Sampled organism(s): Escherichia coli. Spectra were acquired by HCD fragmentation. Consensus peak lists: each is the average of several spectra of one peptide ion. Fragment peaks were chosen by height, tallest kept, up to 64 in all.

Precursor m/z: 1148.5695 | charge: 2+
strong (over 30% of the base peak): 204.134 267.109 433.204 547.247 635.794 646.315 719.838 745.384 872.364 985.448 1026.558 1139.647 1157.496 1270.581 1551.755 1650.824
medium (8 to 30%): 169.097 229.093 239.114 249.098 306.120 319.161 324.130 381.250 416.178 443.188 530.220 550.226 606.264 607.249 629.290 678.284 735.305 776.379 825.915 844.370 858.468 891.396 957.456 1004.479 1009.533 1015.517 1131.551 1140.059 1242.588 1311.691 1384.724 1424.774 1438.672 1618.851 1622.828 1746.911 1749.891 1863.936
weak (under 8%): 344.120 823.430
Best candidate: HEGPEGAGHLGDLPALVVNNDGK - 99%
Formula: C98H154N30O34 | Calculated mass: 2295.1244 Da | Cleavages seen: 17 of 22 | Order not shown by the fragments: H1-E2, P4-E5, G11-D12, P14-A15, G22-K23
Interpreted peaks: y5 (547.25), y6 (646.32), b12 (1157.50), b13 (1270.58), y10 (1026.56), b2 (267.11), y4 (433.20), y7 (745.38), b17 (1650.82), y11 (1139.65), b10 (985.45), y2 (204.13), b15 2+ (719.84), b9 (872.36), b13 2+ (635.79), b16 (1551.76), y3 (319.16), b18 (1749.89), y5-NH3 (530.22), b5 (550.23), y13 (1311.69), parent-NH3 2+ (1140.06), b7 (678.28), b16 2+ (776.38), y21 2+ (1015.52), b8 (735.31), y8 (858.47), b15 (1438.67), int PA (169.10), a2 (239.11), b17 2+ (825.92), y14 (1424.77), y6-NH3 (629.29), int PALV (381.25), a9 (844.37), a10 (957.46), y16 (1618.85), a13 (1242.59), y10-NH3 (1009.53), y4-NH3 (416.18), b3 (324.13), b3-H2O (306.12), y18 (1746.91), b2-H2O (249.10), a17 (1622.83), b19 (1863.94), int NN (229.09), b6 (607.25), int VNND (443.19), int NND (344.12)